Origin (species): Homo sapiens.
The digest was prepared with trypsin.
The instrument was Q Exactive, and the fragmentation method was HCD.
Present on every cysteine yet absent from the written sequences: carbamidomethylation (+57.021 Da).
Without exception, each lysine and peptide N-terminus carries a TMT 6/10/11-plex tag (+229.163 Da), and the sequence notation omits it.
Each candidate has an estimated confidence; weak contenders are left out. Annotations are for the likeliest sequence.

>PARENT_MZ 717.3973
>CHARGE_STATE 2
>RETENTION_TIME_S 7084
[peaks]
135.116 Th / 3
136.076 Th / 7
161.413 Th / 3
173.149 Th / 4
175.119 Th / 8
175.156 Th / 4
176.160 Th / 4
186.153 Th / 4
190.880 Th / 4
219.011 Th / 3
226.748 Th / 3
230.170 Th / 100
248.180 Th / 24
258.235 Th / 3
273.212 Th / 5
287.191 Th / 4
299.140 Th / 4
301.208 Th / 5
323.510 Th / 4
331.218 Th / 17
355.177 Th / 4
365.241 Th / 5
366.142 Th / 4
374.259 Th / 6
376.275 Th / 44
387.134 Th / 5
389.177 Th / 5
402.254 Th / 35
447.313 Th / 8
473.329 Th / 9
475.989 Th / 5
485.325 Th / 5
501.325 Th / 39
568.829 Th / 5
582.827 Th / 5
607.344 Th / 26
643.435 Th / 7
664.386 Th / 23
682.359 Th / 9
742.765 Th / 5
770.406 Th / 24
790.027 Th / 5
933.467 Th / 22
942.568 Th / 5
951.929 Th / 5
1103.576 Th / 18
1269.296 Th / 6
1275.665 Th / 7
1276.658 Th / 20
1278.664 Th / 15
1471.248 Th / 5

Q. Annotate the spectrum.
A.
136.076,Imm-Y
230.170,intact tag
331.218,b1
374.259,a2
376.275,y1
402.254,b2
447.313,y2
473.329,a3
501.325,b3
607.344,y3
664.386,b4
770.406,y4
933.467,y5
1103.576,y7

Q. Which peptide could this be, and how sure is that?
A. {"TAVYYCAK": 0.99}